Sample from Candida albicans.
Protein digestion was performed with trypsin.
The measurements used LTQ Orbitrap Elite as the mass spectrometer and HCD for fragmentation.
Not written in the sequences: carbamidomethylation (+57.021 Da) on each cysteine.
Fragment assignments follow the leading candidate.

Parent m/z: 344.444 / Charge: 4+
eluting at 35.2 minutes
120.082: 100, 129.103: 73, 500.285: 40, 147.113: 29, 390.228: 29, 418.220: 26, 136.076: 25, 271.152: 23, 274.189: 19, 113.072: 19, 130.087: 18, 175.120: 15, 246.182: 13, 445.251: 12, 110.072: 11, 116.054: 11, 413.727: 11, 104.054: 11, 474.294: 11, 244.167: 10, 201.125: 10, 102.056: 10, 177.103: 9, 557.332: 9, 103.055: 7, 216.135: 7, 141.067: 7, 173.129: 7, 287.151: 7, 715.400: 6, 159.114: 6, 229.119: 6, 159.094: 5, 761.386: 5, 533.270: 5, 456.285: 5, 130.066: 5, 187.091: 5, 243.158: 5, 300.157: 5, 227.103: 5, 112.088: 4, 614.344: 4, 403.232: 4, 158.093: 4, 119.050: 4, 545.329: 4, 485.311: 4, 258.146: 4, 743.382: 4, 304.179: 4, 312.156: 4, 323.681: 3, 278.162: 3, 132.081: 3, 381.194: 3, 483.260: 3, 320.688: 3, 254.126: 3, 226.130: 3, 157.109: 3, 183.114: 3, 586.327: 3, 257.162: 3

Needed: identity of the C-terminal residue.
The residue is arginine (R).

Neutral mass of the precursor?
Applying (m/z − 1.00728) × 4 yields 1373.747 Da.

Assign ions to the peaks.
175.120 (y1 +R), 274.189 (y2 +V), 403.232 (y3 +E), 500.285 (y4 +P), 271.152 (b2 +RN), 418.220 (b3 +F), 157.109 (y1-H2O), 158.093 (y1-NH3), 257.162 (y2-NH3), 483.260 (y4-NH3), 413.727 (y7-H2O++), 254.126 (b2-NH3), 243.158 (a2), 390.228 (a3), 201.125 (int EV-CO), 216.135 (int SK), 227.103 (int PE), 229.119 (int EV), 102.056 (imm(E)), 112.088 (imm(R-NH3)), 120.082 (imm(F))

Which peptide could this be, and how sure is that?
RNFIESKPEVR, probability 0.99

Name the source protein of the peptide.
Uncharacterized protein (FOB64_006287, A0A8H6BTD1), residues 141 to 151.

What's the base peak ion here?
m/z 120.082: imm(F), the immonium ion of phenylalanine.

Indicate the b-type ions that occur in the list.
b2 and b3.